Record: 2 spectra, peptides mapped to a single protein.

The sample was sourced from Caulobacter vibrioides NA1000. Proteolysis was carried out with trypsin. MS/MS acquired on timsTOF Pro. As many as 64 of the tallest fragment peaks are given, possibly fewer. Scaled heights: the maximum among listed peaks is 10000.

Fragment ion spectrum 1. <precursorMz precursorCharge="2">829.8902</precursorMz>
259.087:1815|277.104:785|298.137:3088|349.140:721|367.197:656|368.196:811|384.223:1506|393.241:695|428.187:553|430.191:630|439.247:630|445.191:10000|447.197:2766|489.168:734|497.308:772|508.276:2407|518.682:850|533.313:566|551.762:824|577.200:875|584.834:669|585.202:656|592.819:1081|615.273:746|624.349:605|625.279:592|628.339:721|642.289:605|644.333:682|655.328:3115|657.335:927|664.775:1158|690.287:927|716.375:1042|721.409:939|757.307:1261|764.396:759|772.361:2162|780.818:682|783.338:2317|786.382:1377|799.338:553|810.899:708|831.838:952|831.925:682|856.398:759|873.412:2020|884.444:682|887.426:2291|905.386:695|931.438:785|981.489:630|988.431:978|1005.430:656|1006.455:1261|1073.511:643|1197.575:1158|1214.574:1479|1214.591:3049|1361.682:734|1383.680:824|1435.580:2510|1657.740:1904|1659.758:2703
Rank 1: NVAVIDC[+57.0215]TMPLPAEE 99%
Labelled peaks: 277.104 y2; 298.137 internal PAE; 367.197 b4-NH3; 384.223 b4; 445.191 y4; 497.308 b5; 508.276 internal PLPAE; 655.328 y6; 772.361 b7; 786.382 y7; 856.398 b8-NH3; 873.412 b8; 887.426 y8; 1197.575 b11-NH3; 1214.591 b11

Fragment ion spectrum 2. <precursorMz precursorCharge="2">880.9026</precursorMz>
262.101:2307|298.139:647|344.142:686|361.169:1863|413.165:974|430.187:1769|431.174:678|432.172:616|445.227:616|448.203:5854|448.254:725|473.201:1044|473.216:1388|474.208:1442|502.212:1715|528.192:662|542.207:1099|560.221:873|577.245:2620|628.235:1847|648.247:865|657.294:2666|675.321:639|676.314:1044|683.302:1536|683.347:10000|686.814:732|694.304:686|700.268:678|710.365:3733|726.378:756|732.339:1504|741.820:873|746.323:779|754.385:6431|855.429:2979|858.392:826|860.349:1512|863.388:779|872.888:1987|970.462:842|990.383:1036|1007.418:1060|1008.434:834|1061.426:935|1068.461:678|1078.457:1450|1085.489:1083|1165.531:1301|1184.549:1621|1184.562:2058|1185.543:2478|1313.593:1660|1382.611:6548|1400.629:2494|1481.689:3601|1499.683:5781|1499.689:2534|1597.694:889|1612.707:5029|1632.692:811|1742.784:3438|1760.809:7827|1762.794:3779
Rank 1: SDRNPIATDDVESVNE 99%
Labelled peaks: 262.101 y2; 344.142 y3-NH3; 361.169 y3; 430.187 y4-H2O; 431.174 y4-NH3; 448.203 y4; 473.216 b4; 560.221 y5-NH3; 577.245 y5; 657.294 b12++; 676.314 y6; 683.347 b6; 754.385 b7; 855.429 b8; 970.462 b9; 990.383 y9-NH3; 1007.418 y9; 1061.426 y10-NH3; 1068.461 b10-NH3; 1078.457 y10; 1085.489 b10; 1184.549 b11; 1313.593 b12; 1382.611 b13-H2O; 1400.629 b13; 1481.689 b14-H2O; 1499.689 b14

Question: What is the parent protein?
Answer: Glutamate synthase [NADPH] large chain (gltB, A0A0H3CDU5).